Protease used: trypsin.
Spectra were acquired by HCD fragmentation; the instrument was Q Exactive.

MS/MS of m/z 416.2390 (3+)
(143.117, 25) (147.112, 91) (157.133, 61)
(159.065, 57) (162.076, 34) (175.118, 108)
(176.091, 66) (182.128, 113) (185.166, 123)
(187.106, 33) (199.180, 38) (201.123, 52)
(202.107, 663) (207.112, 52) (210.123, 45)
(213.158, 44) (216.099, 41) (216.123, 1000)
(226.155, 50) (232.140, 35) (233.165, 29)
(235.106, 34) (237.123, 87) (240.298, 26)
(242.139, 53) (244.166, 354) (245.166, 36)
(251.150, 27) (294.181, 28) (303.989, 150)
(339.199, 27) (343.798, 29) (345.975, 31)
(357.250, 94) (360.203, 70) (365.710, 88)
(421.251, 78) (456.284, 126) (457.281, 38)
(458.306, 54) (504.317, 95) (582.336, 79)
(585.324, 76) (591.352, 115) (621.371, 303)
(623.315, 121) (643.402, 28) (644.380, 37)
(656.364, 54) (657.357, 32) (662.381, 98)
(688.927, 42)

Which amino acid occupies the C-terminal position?
Lysine, K.

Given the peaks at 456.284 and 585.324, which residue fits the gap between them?
The observed gap, 129.040, agrees with the residue mass of glutamate (E), 129.043.

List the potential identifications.
KLDVEASFLPK - firm

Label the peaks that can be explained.
mz,ion
147.112,y1
226.155,y2-H2O
244.166,y2
245.166,y2 iso1
339.199,b3-H2O
357.250,y3
456.284,b4
504.317,y4
585.324,b5
591.352,y5
644.380,y6-H2O
656.364,b6
662.381,y6